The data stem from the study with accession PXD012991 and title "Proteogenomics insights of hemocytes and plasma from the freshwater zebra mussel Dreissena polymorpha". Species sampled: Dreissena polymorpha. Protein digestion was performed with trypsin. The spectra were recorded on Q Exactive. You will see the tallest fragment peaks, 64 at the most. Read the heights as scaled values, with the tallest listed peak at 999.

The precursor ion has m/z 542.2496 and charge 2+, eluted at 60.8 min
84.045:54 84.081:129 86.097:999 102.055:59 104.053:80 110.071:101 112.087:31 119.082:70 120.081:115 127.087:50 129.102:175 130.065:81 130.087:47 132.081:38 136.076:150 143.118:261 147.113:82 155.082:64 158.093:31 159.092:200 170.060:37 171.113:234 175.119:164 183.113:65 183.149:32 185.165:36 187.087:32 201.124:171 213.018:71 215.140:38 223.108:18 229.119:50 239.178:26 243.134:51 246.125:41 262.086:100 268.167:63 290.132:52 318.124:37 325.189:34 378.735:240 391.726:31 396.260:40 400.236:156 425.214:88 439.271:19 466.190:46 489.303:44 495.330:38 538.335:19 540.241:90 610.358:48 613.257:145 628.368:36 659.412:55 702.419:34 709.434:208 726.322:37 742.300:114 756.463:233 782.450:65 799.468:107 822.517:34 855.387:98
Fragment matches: 175.119 y1+ +R, 466.190 y3+ +MC[Carbamidomethyl], 613.257 y4+ +F, 742.300 y5+ +E, 855.387 y6+ +L, 229.119 b2+ +EV, 158.093 y1-NH3+, 318.124 y2-NH3+, 102.055 a1+, 201.124 a2+, 84.045 immonium E-H2O, 86.097 immonium L/I, 104.053 immonium M, 112.087 immonium R-NH3, 120.081 immonium F
Matches:
#1 EVLEFMC[Carbamidomethyl]R	98%
Mods: carbamidomethylation on C7
Chemical formula: C46H74N12O14S2
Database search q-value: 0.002
Protein match: N-alpha-acetyltransferase 15, NatA auxiliary subunit (DPMN_159697, A0A9D4IN35)
Neutral mass: 1082.485 Da
Residues the ladder does not order: E1-V2, M6-C7